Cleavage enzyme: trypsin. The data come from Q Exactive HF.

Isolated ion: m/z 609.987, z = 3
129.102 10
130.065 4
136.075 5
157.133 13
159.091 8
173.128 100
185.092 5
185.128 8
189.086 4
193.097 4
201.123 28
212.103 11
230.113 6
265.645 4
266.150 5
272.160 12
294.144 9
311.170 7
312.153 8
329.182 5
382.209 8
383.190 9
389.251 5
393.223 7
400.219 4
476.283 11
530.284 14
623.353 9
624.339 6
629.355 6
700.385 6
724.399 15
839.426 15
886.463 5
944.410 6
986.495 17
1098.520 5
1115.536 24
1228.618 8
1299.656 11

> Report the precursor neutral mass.
1826.939 Da, from (m/z − 1.00728) × 3.

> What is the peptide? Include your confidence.
SLQTVAIEFDTFSNKK
Posterior probability: 0.99
Other contenders: n/a

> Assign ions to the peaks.
ion	m/z
y_3	389.251
y_4	476.283
y_5	623.353
y_6	724.399
y_7	839.426
y_8	986.495
y_9	1115.536
y_10	1228.618
y_11	1299.656
b_2	201.123
b_3	329.182
y_1-H2O	129.102
y_9-NH3	1098.520
b_3-H2O	311.170
b_3-NH3	312.153
a_2	173.128
AI-CO internal	157.133
AI internal	185.128
QT-H2O internal	212.103
QT internal	230.113
TVA internal	272.160
QTVA internal	400.219
Probably co-isolated: SEQAHYLDWAVHAFR (3+, m/z 610.63): y_3 393.223, y_4 530.284, y_5 629.355, y_6 700.385, y_7 886.463, b_8 944.410